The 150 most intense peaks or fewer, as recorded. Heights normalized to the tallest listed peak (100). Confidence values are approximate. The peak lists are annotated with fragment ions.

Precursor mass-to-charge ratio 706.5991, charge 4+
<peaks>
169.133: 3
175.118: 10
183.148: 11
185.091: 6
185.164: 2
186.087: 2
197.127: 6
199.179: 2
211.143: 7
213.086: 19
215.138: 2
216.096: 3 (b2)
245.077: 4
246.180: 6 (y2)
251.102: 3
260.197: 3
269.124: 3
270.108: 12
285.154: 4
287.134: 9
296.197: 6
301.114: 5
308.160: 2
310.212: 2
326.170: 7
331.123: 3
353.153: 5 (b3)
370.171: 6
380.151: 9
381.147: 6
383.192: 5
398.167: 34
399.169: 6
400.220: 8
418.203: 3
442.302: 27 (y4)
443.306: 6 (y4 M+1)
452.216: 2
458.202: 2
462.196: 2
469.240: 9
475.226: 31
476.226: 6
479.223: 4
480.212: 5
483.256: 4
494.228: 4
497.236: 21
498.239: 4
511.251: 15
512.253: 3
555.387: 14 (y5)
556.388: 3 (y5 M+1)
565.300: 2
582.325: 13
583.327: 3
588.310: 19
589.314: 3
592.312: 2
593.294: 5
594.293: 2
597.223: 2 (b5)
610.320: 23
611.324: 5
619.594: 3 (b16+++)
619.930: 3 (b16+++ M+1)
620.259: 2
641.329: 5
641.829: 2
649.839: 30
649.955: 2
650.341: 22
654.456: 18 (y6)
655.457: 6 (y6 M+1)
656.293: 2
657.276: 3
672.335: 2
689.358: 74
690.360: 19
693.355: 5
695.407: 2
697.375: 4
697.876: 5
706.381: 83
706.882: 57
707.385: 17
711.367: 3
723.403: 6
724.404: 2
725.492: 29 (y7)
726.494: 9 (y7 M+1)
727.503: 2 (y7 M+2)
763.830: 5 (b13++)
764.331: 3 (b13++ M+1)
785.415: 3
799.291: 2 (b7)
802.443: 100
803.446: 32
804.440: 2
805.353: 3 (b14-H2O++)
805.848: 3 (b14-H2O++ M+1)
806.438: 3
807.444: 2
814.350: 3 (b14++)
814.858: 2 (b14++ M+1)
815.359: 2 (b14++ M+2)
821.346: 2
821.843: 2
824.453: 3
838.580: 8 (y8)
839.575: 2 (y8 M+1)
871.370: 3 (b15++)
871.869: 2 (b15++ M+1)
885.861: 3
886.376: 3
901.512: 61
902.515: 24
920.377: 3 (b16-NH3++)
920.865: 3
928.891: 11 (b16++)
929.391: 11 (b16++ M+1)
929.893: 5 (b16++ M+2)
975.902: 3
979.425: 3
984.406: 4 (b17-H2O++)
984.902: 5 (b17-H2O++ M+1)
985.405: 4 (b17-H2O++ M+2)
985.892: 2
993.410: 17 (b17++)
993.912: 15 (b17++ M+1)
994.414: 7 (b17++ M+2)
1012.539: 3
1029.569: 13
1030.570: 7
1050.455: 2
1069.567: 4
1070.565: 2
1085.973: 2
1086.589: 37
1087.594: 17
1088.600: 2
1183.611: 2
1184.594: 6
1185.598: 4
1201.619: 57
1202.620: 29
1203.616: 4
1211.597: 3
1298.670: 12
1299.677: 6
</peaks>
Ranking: {"TNHEDSDKDHSFLTNDELAVLPVVK": "99%"}
Modifications: none | Theoretical neutral mass: 2822.3723 Da | Matched intensity: 18% | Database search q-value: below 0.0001 | Source protein: Tyrosine-protein phosphatase non-receptor type 13 (PTPN13, Q12923) | Neutral mass: 2822.367 Da

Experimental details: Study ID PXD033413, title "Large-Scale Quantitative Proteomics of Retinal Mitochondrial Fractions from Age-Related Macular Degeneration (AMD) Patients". In terms of species, the sample is from Homo sapiens. Recorded for this sample: material: retinal pigment epithelium, organelle-enriched fraction; clinical group: early AMD (Minnesota Grading System stage 2). Digestion enzyme: trypsin. Mass spectrometer used: Orbitrap Fusion Lumos.